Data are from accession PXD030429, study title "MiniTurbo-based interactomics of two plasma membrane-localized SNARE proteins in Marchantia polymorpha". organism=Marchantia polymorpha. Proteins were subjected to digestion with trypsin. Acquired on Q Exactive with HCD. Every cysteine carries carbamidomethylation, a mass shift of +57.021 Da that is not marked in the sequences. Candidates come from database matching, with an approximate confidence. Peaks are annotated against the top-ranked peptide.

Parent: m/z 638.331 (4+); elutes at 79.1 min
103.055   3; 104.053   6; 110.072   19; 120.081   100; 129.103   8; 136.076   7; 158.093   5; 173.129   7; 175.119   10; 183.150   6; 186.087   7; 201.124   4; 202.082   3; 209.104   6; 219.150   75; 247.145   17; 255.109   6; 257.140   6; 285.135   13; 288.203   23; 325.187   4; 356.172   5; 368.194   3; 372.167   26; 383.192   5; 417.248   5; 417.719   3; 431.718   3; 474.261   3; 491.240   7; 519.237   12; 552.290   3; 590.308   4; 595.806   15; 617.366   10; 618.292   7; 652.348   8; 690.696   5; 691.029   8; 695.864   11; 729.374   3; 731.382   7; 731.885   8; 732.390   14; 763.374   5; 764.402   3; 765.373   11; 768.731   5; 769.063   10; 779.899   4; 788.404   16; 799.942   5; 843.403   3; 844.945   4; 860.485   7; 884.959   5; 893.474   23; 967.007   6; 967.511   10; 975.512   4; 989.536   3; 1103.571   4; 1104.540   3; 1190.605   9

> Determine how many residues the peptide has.
Residues: 22.

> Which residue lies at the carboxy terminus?
Arginine (R)

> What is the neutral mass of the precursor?
From (m/z − 1.00728) × 4 we get 2549.295 Da.

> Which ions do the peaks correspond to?
175.119: y1+ +R, 288.203: y2+ +I, 417.248: y3+ +E, 617.366: y5+ +SI, 732.390: y6+ +D, 860.485: y7+ +K, 989.536: y8+ +E, 1103.571: y9+ +N, 552.290: y9++, 1190.605: y10+ +S, 595.806: y10++, 652.348: y11++ +I, 695.864: y12++ +S, 731.382: y13++ +A, 788.404: y14++ +N, 844.945: y15++ +I, 893.474: y16++ +P, 967.007: y17++ +F, 690.696: y18+++ +H, 768.731: y20+++ +YA, 247.145: b2+ +FV, 765.373: b6+, 383.192: b6++, 431.718: b7++ +P, 975.512: b8+ +I, 158.093: y1-NH3+, 779.899: y14-NH3++, 884.959: y16-NH3++, 219.150: a2+, 173.129: internal-SI-CO, 186.087: internal-NA, 201.124: internal-SI, 202.082: internal-SN, 209.104: internal-AH, 257.140: internal-HF-CO, 285.135: internal-HF, 325.187: internal-PIN, 356.172: internal-AHF, 372.167: internal-YAH, 519.237: internal-YAHF, 110.072: H immonium, 120.081: F immonium, 136.076: Y immonium, 691.029: y18+++ iso1, 731.885: y13++ iso1, 769.063: y20+++ iso1, 967.511: y17++ iso1

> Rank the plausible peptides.
FVYAHFPINASISNEKDSIEIR (high, 99%)

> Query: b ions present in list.
b2, b6, b7 and b8.